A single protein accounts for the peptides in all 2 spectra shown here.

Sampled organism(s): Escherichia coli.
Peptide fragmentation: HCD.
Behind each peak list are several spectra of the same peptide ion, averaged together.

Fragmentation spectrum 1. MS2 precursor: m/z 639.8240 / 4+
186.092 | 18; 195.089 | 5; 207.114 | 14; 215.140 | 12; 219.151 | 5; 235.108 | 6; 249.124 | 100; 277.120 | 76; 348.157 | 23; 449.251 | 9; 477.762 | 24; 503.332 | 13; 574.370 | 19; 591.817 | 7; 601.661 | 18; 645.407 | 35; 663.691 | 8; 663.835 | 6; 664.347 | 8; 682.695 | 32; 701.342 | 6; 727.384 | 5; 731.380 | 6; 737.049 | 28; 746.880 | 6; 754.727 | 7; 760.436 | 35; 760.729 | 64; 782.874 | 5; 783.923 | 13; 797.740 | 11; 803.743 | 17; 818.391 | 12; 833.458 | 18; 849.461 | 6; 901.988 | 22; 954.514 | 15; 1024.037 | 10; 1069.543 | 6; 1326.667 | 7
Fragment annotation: y4 = 503.332, y5 = 574.370, y6 = 645.407, y7 = 760.436, y8^2 = 449.251, y9 = 954.514, y9^2 = 477.762, y10 = 1069.543, y11^2 = 591.817, y13^2 = 727.384, y14^2 = 783.923, y15^2 = 833.458, y16^2 = 901.988, y16^3 = 601.661, y17^3 = 663.691, y18^3 = 682.695, y19^3 = 737.049, y20^3 = 760.729, y21^3 = 803.743, b2 = 277.120, b3 = 348.157, a2 = 249.124, int(GH) = 195.089, int(AY-CO) = 207.114, int(AY) = 235.108
Proposed sequence: FEAYGWHVIRDIDGHDAASIKR
How sure: 99%
Other candidates: none found

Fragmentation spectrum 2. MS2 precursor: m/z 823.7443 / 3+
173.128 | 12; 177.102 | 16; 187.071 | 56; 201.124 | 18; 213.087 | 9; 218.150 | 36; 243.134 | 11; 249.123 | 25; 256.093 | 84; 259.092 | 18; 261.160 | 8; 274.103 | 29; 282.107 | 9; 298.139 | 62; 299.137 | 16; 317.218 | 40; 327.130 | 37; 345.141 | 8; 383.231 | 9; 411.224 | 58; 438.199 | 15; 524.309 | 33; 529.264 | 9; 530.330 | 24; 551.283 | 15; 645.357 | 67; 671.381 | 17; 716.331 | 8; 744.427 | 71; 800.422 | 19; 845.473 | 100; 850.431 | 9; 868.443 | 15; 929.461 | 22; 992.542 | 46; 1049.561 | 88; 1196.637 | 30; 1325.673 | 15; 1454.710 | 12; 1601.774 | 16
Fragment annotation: y2 = 218.150, y3 = 317.218, y5 = 530.330, y6 = 645.357, y7 = 744.427, y8 = 845.473, y9 = 992.542, y10 = 1049.561, y11 = 1196.637, y12 = 1325.673, y13 = 1454.710, y14 = 1601.774, b2 = 187.071, b3 = 274.103, b4 = 345.141, b9 = 868.443, y2-NH3 = 201.124, b3-H2O = 256.093, b4-H2O = 327.130, b9-H2O = 850.431, int(EL) = 243.134, int(FT) = 249.123, int(EE) = 259.092, int(LF) = 261.160, int(PAE) = 298.139, int(PAEL) = 411.224, int(PAELL) = 524.309, int(PAELLF) = 671.381, int(PAE) M+1 = 299.137
Proposed sequence: GESAPAELLFEEFGFTVDNVVAK
How sure: 99%
Other candidates: none found

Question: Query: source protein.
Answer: Transketolase 1 (tktA, P27302).

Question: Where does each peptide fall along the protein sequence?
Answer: FEAYGWHVIRDIDGHDAASIKR (205-226), GESAPAELLFEEFGFTVDNVVAK (636-658).

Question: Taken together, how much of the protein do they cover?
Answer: covered=45; length=663 residues; coverage=7%